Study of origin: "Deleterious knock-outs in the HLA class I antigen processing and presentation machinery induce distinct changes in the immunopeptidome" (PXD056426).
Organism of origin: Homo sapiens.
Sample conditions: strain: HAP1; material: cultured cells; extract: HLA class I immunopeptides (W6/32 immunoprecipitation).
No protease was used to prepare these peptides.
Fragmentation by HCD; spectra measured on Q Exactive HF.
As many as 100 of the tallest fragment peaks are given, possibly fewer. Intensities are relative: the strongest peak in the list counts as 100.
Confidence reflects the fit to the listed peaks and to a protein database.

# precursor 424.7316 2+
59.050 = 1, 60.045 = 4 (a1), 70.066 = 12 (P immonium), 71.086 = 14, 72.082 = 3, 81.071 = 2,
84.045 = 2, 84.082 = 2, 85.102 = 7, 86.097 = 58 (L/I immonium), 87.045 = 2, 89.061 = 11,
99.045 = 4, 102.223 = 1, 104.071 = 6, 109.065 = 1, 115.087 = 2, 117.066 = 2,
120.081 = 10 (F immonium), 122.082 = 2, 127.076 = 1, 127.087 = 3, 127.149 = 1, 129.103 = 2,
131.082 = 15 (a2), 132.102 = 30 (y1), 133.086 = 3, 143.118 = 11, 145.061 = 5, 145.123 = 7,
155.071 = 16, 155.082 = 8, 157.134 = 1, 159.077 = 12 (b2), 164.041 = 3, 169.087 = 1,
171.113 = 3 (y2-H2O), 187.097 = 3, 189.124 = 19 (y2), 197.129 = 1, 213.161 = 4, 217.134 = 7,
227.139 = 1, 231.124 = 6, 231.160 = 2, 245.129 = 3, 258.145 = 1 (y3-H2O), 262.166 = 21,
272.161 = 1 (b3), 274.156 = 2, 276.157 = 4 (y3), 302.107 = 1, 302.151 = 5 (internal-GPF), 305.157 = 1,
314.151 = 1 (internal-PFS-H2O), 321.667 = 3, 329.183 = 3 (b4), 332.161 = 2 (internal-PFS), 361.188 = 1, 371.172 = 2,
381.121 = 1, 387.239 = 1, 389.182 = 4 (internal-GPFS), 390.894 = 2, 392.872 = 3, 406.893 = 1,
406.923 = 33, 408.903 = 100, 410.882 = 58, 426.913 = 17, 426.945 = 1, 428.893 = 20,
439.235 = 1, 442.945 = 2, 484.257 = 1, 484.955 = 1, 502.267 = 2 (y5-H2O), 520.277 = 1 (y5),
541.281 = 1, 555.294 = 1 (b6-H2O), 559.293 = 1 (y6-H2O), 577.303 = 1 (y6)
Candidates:
  SAIGPFSGL (prob. 99%)
Theoretical neutral mass: 847.4440 Da | Precursor error: +5.5 ppm | Matched intensity: 31% | Backbone bonds with an ion: 6 of 8 | From protein: KRR1 small subunit processome component homolog (KRR1, Q13601) | Protein positions: 191-199 | Observed mass: 847.449 Da